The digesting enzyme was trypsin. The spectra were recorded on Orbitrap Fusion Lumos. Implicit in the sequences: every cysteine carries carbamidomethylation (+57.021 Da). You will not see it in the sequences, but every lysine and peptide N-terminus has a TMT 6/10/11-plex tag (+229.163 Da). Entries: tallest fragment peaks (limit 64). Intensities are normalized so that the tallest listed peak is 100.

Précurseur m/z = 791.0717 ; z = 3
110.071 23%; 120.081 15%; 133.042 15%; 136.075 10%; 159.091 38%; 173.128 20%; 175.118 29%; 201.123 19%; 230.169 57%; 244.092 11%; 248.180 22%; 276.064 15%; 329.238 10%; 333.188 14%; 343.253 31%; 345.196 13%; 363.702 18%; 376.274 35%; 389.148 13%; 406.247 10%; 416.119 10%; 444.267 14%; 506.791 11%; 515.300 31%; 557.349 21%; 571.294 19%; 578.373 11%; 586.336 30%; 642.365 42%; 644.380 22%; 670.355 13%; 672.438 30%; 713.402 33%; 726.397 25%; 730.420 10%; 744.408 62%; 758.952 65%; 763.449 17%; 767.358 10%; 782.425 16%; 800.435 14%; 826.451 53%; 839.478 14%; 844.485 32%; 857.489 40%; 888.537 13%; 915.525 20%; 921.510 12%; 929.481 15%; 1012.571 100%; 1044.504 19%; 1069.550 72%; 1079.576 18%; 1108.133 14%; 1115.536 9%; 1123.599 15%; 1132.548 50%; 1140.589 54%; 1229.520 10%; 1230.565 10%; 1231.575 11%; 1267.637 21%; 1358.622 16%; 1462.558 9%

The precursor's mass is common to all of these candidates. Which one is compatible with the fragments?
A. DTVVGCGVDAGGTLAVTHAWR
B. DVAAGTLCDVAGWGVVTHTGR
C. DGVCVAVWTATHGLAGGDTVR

B, that is, DVAAGTLCDVAGWGVVTHTGR. Matched b and y ions: 5 for A, 14 for B and 2 for C.

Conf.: confident, 99%
Fragment matches: 110.071 imm(H); 133.042 imm(C(cam)); 159.091 imm(W); 175.118 y1; 230.169 intact tag; 333.188 y3; 345.196 b1; 389.148 internal LCD; 444.267 b2; 515.300 b3; 571.294 y5; 586.336 b4; 670.355 y6; 726.397 b6-18; 744.408 b6; 826.451 y8; 839.478 b7-18; 857.489 b7; 1069.550 y10; 1132.548 b9; 1140.589 y11